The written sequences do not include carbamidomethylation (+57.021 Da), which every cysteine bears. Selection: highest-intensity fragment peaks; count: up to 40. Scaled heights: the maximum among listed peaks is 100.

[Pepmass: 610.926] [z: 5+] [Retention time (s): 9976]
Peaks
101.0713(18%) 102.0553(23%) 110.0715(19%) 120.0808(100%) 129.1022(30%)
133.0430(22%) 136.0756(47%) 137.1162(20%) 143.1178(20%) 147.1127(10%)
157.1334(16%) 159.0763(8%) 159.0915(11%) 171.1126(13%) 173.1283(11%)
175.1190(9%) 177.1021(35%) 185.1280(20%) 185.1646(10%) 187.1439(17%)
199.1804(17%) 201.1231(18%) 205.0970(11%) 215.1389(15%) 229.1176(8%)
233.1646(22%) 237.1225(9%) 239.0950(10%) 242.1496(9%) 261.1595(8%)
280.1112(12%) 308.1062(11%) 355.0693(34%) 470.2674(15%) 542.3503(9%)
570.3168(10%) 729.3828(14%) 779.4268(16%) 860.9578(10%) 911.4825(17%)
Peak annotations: 175.1190 = y1 +R | 470.2674 = y8^2 | 101.0713 = imm. Q | 102.0553 = imm. E | 136.0756 = imm. Y
Proposed peptide: LM[+15.9949]NETTAVALAYGIYKQDLPALEEKPR
Probability: 60%
Neutral mass: 3049.594 Da

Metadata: Material from Homo sapiens was analysed. Sample details: material: prostate tissue (FFPE radical prostatectomy); extract: whole cell protein extract, SAX fractionated; method: Super-SILAC spike-in reference, Q Exactive. Protein cleavage by trypsin. Precursor fragmentation: HCD.